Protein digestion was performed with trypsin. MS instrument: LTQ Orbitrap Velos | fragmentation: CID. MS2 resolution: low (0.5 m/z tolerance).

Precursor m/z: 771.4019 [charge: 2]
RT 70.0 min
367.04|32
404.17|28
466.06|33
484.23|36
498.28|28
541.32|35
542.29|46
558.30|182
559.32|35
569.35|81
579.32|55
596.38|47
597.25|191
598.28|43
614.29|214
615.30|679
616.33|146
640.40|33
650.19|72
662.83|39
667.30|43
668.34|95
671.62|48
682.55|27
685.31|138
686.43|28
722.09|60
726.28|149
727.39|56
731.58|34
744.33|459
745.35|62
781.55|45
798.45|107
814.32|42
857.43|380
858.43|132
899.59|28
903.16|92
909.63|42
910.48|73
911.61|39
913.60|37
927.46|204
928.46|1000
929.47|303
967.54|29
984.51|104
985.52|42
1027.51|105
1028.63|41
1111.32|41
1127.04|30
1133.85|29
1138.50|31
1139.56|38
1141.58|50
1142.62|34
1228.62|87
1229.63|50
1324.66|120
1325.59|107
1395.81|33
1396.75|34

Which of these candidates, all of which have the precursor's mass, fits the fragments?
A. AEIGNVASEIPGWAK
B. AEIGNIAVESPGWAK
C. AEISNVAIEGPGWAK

Best fit: C
Count the b and y ions that match: 9 for A, 10 for B and 18 for C.

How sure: 99%
Peak assignments:
- 404.17: y3
- 498.28: b5-NH3
- 541.32: y5-NH3
- 558.30: y5
- 559.32: y5 isotope
- 596.38: b6-H2O
- 597.25: b6-NH3 or y6-H2O
- 614.29: b6
- 615.30: y6
- 616.33: y6 isotope
- 667.30: b7-H2O
- 668.34: b7-NH3
- 685.31: b7
- 686.43: b7 isotope
- 726.28: y7-H2O
- 744.33: y7
- 745.35: y7 isotope
- 798.45: b8
- 857.43: y8
- 858.43: y8 isotope
- 927.46: b9
- 928.46: y9
- 929.47: y9 isotope
- 967.54: b10-NH3
- 984.51: b10
- 985.52: b10 isotope
- 1027.51: y10
- 1028.63: y10 isotope
- 1138.50: b12
- 1141.58: y11
- 1142.62: y11 isotope
- 1228.62: y12
- 1229.63: y12 isotope
- 1324.66: b13
- 1325.59: b13 isotope
- 1395.81: b14
- 1396.75: b14 isotope